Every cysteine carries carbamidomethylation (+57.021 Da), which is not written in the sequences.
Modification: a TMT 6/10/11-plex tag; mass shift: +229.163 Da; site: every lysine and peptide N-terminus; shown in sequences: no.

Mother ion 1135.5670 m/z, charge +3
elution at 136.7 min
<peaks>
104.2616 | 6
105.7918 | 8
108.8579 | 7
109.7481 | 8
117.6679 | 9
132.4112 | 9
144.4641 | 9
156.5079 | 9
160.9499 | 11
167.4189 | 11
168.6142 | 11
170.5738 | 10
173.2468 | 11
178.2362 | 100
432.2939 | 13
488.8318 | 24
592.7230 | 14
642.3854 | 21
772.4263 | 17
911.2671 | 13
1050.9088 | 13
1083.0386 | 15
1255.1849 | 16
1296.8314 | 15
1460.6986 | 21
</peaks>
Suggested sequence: KYLLFCMENSAEPEQSLACQCLVR
Confidence: 60%
Other candidates: none of these, 40%
Neutral mass: 3403.679 Da
Peaks accounted for: b3^2 432.2939, b4^2 488.8318, b6^2 642.3854, b8^2 772.4263, y12 1460.6986

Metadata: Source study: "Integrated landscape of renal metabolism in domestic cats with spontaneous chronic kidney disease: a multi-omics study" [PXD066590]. In terms of species, the sample is from Felis catus. Recorded for this sample: material: kidney medulla. Protein cleavage by trypsin. Spectra were acquired on Orbitrap Fusion Lumos.